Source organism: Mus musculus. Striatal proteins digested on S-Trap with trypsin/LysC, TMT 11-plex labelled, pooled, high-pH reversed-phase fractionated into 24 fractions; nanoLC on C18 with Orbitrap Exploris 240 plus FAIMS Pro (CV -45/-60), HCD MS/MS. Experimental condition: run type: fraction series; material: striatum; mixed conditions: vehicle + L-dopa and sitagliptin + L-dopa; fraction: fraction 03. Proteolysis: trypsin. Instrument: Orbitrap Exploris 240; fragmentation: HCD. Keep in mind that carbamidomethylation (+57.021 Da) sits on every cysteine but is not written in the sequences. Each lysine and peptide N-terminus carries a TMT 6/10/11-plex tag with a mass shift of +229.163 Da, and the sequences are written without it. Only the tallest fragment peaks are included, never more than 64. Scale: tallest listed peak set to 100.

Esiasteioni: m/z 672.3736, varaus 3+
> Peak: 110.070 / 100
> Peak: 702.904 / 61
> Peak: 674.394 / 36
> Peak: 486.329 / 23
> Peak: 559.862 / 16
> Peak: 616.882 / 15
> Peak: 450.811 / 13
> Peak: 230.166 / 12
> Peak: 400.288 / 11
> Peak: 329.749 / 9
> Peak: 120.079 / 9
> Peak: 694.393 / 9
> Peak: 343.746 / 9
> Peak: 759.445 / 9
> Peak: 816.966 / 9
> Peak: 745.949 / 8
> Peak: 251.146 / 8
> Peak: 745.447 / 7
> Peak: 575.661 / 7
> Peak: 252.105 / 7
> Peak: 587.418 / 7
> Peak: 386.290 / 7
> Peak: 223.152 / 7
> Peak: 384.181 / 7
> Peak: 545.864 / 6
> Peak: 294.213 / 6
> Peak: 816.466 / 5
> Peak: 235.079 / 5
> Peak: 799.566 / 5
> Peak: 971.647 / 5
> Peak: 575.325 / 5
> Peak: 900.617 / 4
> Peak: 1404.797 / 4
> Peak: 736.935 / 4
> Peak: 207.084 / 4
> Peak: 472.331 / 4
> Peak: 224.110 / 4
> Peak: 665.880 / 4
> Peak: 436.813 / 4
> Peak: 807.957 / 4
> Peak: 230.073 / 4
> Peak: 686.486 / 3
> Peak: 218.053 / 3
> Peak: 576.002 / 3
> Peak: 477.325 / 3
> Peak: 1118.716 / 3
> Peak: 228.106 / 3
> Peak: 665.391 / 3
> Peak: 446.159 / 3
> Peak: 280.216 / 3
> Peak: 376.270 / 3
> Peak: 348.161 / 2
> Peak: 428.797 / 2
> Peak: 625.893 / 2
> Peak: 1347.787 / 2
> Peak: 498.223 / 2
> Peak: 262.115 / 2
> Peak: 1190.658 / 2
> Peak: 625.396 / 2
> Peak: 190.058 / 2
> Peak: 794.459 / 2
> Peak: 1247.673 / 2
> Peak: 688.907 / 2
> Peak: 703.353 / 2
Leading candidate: KVITAFNDGLNHLD
Chance of being right: 0.99
Competing matches: n/a
PTMs: only the fixed ones; Elemental formula: C85[13C]8H149N21[15N]2O26; Monoisotopic mass: 2014.1253 Da; Mass error: -13.1 ppm; Intensity explained: 80%; Bond coverage: 11 of 13; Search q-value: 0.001; Neutral mass: 2014.099 Da; Order not shown by the fragments: H12-D14
Peaks accounted for:
- imm. H, 110.070
- imm. F, 120.079
- HL-CO internal, 223.152
- NH-CO internal, 224.110
- ND internal, 230.073
- whole tag, 230.166
- HL internal, 251.146
- NH internal, 252.105
- FN internal, 262.115
- b1²⁺, 294.213
- b2²⁺, 343.746
- y3, 384.181
- b3²⁺, 400.288
- b4²⁺, 450.811
- b5-H2O²⁺, 477.325
- b5²⁺, 486.329
- y4, 498.223
- b6²⁺, 559.862
- b1, 587.418
- b7²⁺, 616.882
- b8-H2O²⁺, 665.391
- b8-NH3²⁺, 665.880
- b8²⁺, 674.394
- b2, 686.486
- b9-NH3²⁺, 694.393
- b9²⁺, 702.904
- b10²⁺, 759.445
- b3, 799.566
- b11-NH3²⁺, 807.957
- b11²⁺, 816.466
- b11²⁺ M+1, 816.966
- b4, 900.617
- b5, 971.647
- b6, 1118.716
- b8, 1347.787
- b9, 1404.797